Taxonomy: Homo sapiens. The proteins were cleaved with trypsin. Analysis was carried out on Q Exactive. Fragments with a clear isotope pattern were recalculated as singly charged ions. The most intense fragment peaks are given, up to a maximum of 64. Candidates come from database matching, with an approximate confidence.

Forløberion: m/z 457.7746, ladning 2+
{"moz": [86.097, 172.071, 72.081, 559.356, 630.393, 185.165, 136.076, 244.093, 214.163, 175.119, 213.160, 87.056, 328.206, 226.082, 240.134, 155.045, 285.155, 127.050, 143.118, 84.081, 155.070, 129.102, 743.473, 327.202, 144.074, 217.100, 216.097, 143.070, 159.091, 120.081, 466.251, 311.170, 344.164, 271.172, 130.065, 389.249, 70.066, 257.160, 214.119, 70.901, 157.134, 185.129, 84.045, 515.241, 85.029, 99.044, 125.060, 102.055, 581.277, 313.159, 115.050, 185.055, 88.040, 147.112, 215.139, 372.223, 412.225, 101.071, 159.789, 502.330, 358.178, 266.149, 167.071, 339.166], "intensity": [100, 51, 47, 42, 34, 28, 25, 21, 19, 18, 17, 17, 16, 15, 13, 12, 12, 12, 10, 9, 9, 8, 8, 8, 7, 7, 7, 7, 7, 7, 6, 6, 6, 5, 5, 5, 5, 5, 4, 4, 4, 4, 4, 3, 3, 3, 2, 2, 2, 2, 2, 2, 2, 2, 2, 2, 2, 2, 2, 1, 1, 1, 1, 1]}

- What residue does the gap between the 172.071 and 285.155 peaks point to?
  Between the peaks lies a gap of 113.084, matching leucine or isoleucine (L/I), for which the residue mass is 113.084.

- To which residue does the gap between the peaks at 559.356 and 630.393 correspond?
  Gap of 71.037 observed, consistent with residue mass 71.037 for alanine (A).

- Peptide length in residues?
  A total of 9 residues.

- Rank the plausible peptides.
  1) GNLAGLTLR: near certain, 99%

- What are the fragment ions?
  86.10 is immonium L/I | 87.06 is immonium N | 155.05 is b2-NH3 | 157.13 is internal-LA-CO | 172.07 is b2 | 175.12 is y1 | 185.13 is internal-LA | 215.14 is internal-LT | 257.16 is a3 | 285.16 is b3 | 339.17 is b4-NH3 | 372.22 is y3-NH3 | 389.25 is y3 | 502.33 is y4 | 559.36 is y5 | 630.39 is y6 | 743.47 is y7

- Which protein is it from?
  Calsyntenin-1 (CLSTN1, O94985), residues 537 to 545.